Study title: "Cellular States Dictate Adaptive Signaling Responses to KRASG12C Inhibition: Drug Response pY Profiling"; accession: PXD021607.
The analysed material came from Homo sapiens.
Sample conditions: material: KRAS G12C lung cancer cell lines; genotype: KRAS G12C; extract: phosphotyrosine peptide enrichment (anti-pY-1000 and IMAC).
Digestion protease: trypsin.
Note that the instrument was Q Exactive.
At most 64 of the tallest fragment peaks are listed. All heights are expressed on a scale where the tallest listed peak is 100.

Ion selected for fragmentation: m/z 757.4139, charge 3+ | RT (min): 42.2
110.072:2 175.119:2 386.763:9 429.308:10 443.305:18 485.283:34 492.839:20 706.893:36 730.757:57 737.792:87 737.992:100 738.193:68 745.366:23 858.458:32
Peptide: [TMT6plex]-K[TMT6plex]GQLVY[Phospho]GQLMEPVNR, probability 99%
Chemical formula: C92[13C]8H167N24[15N]2O29PS
Theoretical neutral mass: 2269.2060 Da
Error: +6.1 ppm
Source protein: Protein FAM171B (FAM171B, Q6P995)
Position in protein: 565-579
Protein's organism: Homo sapiens
Annotation:
110.072 2 n/a
175.119 2 y1
386.763 9 b3^2
429.308 10 n/a
443.305 18 b4^2
485.283 34 y4
492.839 20 b5^2
706.893 36 b8^2
730.757 57 n/a
737.792 87 n/a
737.992 100 n/a
738.193 68 n/a
745.366 23 y6
858.458 32 y7